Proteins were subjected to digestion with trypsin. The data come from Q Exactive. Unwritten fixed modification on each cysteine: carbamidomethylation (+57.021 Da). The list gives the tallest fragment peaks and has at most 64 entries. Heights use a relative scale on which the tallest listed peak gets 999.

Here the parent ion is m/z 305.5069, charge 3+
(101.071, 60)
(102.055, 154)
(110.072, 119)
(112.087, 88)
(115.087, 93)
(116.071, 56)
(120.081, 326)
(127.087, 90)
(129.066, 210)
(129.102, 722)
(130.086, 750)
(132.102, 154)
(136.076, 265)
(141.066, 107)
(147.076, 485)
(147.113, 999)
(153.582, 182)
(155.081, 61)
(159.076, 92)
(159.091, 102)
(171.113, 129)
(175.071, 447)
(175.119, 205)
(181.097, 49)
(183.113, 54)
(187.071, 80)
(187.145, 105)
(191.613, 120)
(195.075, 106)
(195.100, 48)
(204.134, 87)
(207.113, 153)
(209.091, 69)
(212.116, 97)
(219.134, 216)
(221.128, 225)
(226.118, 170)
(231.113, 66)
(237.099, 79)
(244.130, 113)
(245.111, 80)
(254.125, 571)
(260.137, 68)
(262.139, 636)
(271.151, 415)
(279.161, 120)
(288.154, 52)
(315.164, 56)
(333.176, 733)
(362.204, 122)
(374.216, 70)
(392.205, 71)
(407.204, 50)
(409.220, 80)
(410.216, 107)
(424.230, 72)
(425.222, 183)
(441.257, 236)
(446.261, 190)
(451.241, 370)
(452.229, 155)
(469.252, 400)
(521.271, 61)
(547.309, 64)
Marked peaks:
y1 +K: 147.113
y2 +D: 262.139
y3 +A: 333.176
y4 +L: 446.261
y5 +T: 547.309
b2 +NR: 271.151
b4 +PT: 469.252
y1-H2O: 129.102
y1-NH3: 130.086
y2-H2O: 244.130
y2-NH3: 245.111
y3-H2O: 315.164
b2-NH3: 254.125
b4-H2O: 451.241
b4-NH3: 452.229
a4: 441.257
internal-AD-CO: 159.076
internal-AD: 187.071
imm R-NH3: 112.087
Sequence: NRPTLADK
Confidence: confident
PTMs: none
Monoisotopic mass: 913.4981 Da
Precursor neutral mass: 913.499 Da
Residues whose order the peaks leave open: N1-R2